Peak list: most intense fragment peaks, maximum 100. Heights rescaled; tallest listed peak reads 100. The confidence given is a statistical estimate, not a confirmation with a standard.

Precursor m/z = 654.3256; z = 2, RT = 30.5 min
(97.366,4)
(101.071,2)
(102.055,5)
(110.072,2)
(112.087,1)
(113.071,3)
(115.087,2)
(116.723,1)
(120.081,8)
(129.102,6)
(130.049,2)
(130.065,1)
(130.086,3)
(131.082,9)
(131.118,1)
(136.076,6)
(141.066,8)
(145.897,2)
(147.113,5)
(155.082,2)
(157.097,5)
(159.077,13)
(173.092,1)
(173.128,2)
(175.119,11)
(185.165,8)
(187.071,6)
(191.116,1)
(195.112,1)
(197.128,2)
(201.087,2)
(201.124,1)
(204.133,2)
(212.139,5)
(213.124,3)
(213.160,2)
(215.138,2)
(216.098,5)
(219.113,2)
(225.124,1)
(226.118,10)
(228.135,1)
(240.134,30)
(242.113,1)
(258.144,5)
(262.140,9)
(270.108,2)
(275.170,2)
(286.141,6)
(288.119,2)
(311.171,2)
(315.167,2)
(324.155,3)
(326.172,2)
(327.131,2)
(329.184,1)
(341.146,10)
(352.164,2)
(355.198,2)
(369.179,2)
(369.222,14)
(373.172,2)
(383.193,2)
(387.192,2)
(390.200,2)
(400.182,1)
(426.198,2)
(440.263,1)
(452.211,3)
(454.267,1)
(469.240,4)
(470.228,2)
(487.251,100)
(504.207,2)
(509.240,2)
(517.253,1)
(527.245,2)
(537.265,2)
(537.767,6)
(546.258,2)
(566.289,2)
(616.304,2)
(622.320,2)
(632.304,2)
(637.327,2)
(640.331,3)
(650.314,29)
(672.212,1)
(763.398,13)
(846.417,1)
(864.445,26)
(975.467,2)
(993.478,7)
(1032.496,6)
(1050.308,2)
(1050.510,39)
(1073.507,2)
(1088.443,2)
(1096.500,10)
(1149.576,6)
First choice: GTVGETLYPQDK, firm, 99%
Chemical formula: C57H90N14O21
Error: -2.9 ppm
Share of listed intensity explained: 71%
Bonds covered: 10 of 11
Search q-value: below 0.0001
Taxon: Paracoccus denitrificans
Order taken from the database: G1-T2
Explained peaks: immonium Q at 101.07, immonium E at 102.06, y1-18 at 129.10, y1-17 at 130.09, a2 at 131.08, immonium Y at 136.08, b2-18 at 141.07, y1 at 147.11, VG internal at 157.10, b2 at 159.08, TV-28 internal at 173.13, GE internal at 187.07, TL-18 internal at 197.13, TV internal at 201.12, TL internal at 215.14, PQ internal at 226.12, b3-18 at 240.13, b3 at 258.14, y2 at 262.14, GET-18 internal at 270.11, VGE internal at 286.14, GET internal at 288.12, b4 at 315.17, PQD internal at 341.15, y3-17 at 373.17, y3 at 390.20, b5-18 at 426.20, y4-18 at 469.24, y4-17 at 470.23, y4 at 487.25, YPQD internal at 504.21, b6-18 at 527.25, y10-18^2 at 566.29, y5-18 at 632.30, b7-18 at 640.33, y5 at 650.31, y6 at 763.40, y7 at 864.45, y9-18 at 1032.50, y9 at 1050.51, y10 at 1149.58

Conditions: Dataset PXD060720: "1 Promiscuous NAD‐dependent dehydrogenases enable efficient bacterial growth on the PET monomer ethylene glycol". This one is from Paracoccus denitrificans SD1. Experimental condition: material: cells. The protein sample was treated with trypsin for digestion. Acquisition: HCD on Orbitrap Exploris 480.